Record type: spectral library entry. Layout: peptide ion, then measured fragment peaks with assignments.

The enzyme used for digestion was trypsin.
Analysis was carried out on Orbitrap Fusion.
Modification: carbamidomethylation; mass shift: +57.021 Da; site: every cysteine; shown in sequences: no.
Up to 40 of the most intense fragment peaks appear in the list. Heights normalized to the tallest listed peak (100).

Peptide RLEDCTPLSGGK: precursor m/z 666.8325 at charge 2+
157.133; 12%,
159.076; 16%,
173.128; 80% <int(LS-CO)>,
175.119; 54%,
183.150; 15%,
186.123; 20% <y2-H2O>,
201.124; 19% <int(LS)>,
204.134; 47% <y2>,
204.178; 13%,
216.099; 12%,
228.135; 16%,
244.166; 18%,
248.160; 26%,
261.156; 67% <y3>,
288.202; 17%,
327.130; 14%,
342.670; 16%,
348.187; 100% <y4>,
359.028; 13%,
399.236; 16% <b3>,
491.118; 14%,
514.262; 82% <b4>,
515.273; 20%,
558.323; 45% <y6>,
614.040; 26%,
617.819; 16%,
657.839; 16%,
658.315; 49% <precursor-NH3(2+)>,
658.827; 20%,
731.310; 17%,
775.334; 76% <b6>,
776.348; 21%,
819.408; 22% <y8>,
957.477; 48% <a8>,
958.498; 39%,
985.478; 43% <b8>,
1046.505; 17%,
1072.503; 20% <b9>,
1084.530; 43%,
1186.549; 24% <b11>
Confidence: firm